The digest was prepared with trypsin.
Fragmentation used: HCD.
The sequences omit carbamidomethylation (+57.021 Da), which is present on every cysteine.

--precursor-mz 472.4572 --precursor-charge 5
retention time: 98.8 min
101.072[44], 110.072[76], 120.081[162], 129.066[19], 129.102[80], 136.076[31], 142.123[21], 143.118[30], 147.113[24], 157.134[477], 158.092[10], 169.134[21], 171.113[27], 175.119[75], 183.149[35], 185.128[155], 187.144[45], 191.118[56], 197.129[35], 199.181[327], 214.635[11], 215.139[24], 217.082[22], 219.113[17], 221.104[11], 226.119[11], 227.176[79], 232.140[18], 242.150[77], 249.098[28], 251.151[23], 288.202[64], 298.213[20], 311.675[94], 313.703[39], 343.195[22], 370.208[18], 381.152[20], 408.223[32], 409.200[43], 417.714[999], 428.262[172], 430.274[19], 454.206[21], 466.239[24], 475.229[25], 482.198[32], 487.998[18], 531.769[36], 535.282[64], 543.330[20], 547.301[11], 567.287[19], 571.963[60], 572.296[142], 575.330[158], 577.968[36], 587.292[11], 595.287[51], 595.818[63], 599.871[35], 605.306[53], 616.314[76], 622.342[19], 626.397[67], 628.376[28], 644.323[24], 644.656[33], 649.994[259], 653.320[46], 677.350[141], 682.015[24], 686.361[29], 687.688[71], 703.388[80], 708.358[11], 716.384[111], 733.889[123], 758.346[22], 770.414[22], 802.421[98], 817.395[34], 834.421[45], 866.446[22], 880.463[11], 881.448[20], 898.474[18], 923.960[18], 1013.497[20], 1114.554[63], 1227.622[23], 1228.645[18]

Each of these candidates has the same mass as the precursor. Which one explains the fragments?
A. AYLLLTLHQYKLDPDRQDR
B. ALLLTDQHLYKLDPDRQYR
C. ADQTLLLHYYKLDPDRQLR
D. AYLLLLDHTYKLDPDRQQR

Choice B, ALLLTDQHLYKLDPDRQYR.

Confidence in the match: 99%
Labelled peaks:
101.072: imm. Q
110.072: imm. H
136.076: imm. Y
157.134: a2
158.092: y1-NH3
175.119: y1
185.128: b2
187.144: int(LT-CO)
197.129: int(LT-H2O)
199.181: int(LL-CO)
215.139: int(LT)
217.082: int(TD)
227.176: int(LL)
251.151: int(HL)
298.213: b3
311.675: y4^2
381.152: int(DQH)
409.200: y6-NH3^2
417.714: y6^2
466.239: y3
475.229: y7^2
482.198: int(TDQH)
531.769: y8^2
535.282: y12^3
577.968: y13^3
595.818: y9^2
616.314: y14^3
622.342: y4
649.994: y15^3
677.350: y10^2
687.688: y16^3
733.889: y11^2
802.421: y12^2
817.395: y6-NH3
834.421: y6
866.446: y13^2
923.960: y14^2